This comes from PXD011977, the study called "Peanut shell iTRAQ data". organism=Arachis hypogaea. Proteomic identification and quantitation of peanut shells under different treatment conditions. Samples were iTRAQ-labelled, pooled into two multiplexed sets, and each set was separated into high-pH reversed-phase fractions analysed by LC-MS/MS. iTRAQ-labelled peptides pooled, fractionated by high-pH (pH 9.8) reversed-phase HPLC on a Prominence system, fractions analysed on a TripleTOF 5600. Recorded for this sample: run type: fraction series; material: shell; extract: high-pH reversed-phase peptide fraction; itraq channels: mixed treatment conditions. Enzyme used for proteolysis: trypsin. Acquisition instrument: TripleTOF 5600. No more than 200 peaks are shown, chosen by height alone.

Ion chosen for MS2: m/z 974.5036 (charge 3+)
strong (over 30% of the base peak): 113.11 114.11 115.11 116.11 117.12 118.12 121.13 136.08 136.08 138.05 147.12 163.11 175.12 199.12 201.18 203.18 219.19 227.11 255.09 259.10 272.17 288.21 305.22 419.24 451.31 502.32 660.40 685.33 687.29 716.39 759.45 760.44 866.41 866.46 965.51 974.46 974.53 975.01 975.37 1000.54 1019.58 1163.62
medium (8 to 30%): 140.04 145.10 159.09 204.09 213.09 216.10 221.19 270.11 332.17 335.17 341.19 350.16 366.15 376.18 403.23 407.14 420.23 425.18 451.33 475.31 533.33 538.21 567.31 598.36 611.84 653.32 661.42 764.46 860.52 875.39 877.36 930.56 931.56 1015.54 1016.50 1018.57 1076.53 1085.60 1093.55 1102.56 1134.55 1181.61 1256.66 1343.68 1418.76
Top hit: [iTRAQ8plex]-NLQVTASYPDGQSYQVSYNVDLR
Confidence: 99%
Mods: an iTRAQ 8-plex tag on the N-terminus | Molecular formula: C121[13C]7H197N34[15N]O43 | Calculated mass: 2920.4510 Da | Mass error: +13.0 ppm | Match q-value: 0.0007 | Precursor neutral mass: 2920.489 Da | Order taken from the database: N1-Q3, Y8-Q12, S13-Y14, V16-V20
Identified fragments:
- 113.11: tag reporter
- 114.11: tag reporter
- 115.11: tag reporter
- 116.11: tag reporter
- 117.12: tag reporter
- 118.12: tag reporter
- 136.08: immonium Y
- 175.12: y1
- 288.21: y2
- 403.23: y3
- 660.40: b3
- 759.45: b4
- 860.52: b5
- 931.56: b6
- 965.51: y8
- 1018.57: b7
- 1076.53: y9-NH3
- 1093.55: y9
- 1163.62: b8-H2O
- 1343.68: y11